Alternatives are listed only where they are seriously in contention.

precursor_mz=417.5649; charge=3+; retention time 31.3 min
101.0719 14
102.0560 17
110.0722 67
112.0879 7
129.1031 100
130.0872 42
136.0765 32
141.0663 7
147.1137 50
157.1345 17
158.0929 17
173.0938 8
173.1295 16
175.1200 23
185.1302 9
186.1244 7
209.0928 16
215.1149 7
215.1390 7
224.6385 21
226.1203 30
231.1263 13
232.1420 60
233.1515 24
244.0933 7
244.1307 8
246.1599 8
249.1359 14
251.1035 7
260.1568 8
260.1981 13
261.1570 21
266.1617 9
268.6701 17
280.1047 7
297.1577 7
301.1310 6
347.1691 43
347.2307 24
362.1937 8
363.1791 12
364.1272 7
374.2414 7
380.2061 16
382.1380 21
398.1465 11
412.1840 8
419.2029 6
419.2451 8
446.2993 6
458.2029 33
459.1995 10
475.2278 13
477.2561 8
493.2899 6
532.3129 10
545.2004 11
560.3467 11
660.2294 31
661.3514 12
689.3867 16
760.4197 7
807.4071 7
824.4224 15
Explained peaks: y1-H2O = 129.1031; y1 = 147.1137; y1-NH3 = 130.0872; imm. Y = 136.0765; y2 = 261.1570; a2 = 157.1345; imm. E = 102.0560; y7 = 824.4224; y6 = 661.3514; y5 = 532.3129; b2 = 185.1302; y2-NH3 = 244.1307; y3 = 374.2414
Peptide matches:
  LANKYEGTLNK - 99%
Formula: C55H91N15O18
Theoretical neutral mass: 1249.6667 Da
Precursor mass error: +5.0 ppm
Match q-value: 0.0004
Measured neutral mass: 1249.673 Da

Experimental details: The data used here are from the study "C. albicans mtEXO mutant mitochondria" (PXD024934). The specimen is from Candida albicans. The sample: material: isolated mitochondria; extract: FASP trypsin digest. The proteins underwent trypsin digestion. Run on LTQ Orbitrap Elite, fragmented with HCD.